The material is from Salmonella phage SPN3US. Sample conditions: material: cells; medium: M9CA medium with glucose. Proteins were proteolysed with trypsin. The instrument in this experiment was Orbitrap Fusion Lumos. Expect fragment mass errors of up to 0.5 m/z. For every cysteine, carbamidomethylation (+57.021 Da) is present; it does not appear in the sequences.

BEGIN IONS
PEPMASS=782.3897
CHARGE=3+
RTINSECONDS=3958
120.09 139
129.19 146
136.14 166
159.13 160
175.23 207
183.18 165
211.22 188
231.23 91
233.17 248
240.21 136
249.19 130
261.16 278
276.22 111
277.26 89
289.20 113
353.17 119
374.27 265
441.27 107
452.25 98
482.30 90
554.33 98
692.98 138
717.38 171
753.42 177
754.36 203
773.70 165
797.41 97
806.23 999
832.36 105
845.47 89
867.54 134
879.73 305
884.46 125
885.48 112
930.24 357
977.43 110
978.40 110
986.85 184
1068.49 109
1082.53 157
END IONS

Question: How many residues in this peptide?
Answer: Residue count: 19.

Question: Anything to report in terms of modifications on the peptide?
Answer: No modifications to list.

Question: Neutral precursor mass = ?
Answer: The calculation (m/z − 1.00728) × 3 returns 2344.147 Da.

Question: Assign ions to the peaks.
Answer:
| m/z | ion |
|---|---|
| 120.09 | imm. F |
| 136.14 | imm. Y |
| 175.23 | y1 |
| 183.18 | a2 |
| 211.22 | b2 |
| 374.27 | b3 |
| 441.27 | y3 |
| 554.33 | y4 |
| 692.98 | y11^2 |
| 717.38 | y5 |
| 806.23 | y13^2 |
| 832.36 | b7 |
| 845.47 | y6 |
| 879.73 | y14^2 |
| 930.24 | y15^2 |
| 986.85 | y16^2 |
| 1068.49 | y17^2 |

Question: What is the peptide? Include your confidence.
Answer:
1. LPYITFPEGSEEHKYLHER (high)

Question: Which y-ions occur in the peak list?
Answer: y1, y3, y4, y5, y6, y11, y13, y14, y15, y16 and y17.

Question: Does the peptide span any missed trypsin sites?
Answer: Missed sites: 1, after K14.